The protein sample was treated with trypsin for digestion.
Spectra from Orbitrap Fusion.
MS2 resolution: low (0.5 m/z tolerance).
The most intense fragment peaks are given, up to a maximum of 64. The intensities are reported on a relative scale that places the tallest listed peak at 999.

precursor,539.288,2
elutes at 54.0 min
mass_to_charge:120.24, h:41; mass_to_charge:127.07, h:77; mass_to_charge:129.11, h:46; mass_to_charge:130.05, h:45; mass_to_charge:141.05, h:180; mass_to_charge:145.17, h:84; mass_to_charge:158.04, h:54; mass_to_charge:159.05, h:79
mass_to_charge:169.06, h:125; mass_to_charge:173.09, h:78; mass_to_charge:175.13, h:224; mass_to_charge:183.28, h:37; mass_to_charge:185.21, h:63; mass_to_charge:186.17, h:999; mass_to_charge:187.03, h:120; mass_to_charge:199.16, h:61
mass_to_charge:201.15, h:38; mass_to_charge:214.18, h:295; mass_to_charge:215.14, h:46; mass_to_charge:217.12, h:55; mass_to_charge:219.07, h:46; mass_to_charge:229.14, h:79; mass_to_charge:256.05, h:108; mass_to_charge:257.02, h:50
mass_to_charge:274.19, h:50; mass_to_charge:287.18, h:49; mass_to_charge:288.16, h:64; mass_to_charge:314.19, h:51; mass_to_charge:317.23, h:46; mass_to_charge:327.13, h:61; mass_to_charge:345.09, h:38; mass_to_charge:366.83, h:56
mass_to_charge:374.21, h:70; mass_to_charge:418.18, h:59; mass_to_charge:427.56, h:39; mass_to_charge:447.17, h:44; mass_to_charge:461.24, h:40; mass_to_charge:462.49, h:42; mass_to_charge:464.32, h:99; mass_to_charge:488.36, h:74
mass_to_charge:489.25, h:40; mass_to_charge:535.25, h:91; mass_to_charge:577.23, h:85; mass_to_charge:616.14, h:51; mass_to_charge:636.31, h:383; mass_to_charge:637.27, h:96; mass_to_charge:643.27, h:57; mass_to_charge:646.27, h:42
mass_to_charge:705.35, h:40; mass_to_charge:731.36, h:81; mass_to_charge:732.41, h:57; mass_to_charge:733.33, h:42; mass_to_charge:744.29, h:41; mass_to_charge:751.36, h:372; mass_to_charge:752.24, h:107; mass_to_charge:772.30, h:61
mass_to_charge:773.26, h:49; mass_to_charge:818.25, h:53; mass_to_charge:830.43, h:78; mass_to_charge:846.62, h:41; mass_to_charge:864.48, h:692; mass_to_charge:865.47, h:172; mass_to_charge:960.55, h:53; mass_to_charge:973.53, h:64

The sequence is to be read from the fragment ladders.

The precursor is at m/z 539.288, its charge is 2+, and its neutral mass is 1076.561 Da.

y fragments, read from the C-terminus, starting with one water and one proton (19.018):
y1 175.13: +156.11 = R
y3 317.23: +142.10 = tentatively A + A
y4 464.32: +147.09 = F
y5 535.25: +70.93 = A
y6 636.31: +101.06 = T
y7 751.36: +115.05 = D
y8 864.48: +113.12 = L/I
Whole peptide (MH+) minus the last y ion: 213.09 = perhaps G + R, or N + V (order unknown)

b series, N-terminal end first, starting from the mass of a proton (1.007):
b2 214.18: +213.17 = perhaps G + R, or N + V (order unknown)
b3 327.13: +112.95 = L/I

These singly charged ions give only part of the sequence: [213.17 Da]LDTAF[142.10 Da]R. Leu and Ile weigh the same, so both are written L.

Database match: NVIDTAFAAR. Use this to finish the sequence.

The gap of 213.17 is NV, calculated 213.111.
The gap of 142.10 is AA, calculated 142.074.
Its calculated mass is 1076.561 Da, and the precursor gives 1076.561.

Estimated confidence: 99%
Fragment matches: y1 (175.13); a2 (186.17); b2 (214.18); y2-NH3 (229.14); y3 (317.23); b3 (327.13); y4 (464.32); y5 (535.25); y6 (636.31); y6 iso1 (637.27); b7-NH3 (744.29); y7 (751.36); y7 iso1 (752.24); y8 (864.48); y8 iso1 (865.47)